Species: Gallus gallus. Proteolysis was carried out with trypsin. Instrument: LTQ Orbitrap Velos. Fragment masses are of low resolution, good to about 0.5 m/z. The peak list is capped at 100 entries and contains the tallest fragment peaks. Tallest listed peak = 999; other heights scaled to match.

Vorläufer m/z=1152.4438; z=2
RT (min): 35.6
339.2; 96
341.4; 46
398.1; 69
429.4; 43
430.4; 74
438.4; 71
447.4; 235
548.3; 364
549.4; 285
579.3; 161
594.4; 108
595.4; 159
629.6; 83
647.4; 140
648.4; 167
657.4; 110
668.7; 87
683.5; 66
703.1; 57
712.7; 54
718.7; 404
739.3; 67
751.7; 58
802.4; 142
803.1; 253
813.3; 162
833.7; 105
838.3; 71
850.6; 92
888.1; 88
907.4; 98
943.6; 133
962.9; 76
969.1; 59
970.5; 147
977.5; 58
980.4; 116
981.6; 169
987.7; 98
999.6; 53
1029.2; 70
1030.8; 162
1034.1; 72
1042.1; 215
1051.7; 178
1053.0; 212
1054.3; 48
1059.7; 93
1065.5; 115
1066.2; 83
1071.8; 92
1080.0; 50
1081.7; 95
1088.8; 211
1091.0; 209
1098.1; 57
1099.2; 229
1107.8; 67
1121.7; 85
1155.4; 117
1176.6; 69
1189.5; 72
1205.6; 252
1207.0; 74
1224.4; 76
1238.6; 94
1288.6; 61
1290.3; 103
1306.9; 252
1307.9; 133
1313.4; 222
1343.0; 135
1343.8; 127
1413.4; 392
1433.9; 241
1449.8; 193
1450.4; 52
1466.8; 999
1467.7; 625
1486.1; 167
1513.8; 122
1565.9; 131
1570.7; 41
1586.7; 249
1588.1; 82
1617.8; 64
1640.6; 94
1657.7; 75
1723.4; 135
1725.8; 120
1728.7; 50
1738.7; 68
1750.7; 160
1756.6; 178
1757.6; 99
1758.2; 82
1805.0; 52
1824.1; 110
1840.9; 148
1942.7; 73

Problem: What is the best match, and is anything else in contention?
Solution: SSC[+57.0215]EDC[+57.0215]VC[+57.0215]TDEQDAVTGTNR 99%

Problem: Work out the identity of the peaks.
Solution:
y4-H2O: 429.4
y4-NH3: 430.4
y4: 447.4
y5: 548.3
b5: 579.3
y6: 647.4
y7: 718.7
b6: 739.3
y8: 833.7
b7: 838.3
y9-H2O: 943.6
a8: 970.5
b8-H2O: 980.4
y11: 1205.6
y12: 1306.9
y12 isotope: 1307.9
y13-NH3: 1449.8
y13: 1466.8
y13 isotope: 1467.7
y14: 1565.9
b13: 1586.7
b14-NH3: 1640.6
b14: 1657.7
y15: 1725.8
a15: 1728.7
b15-H2O: 1738.7
b15: 1756.6
b15 isotope: 1757.6
y16: 1840.9

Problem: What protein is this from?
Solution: Mucin-5B (MUC5B, Q98UI9), residues 1888 to 1907 (other genes whose proteins hold it: 1).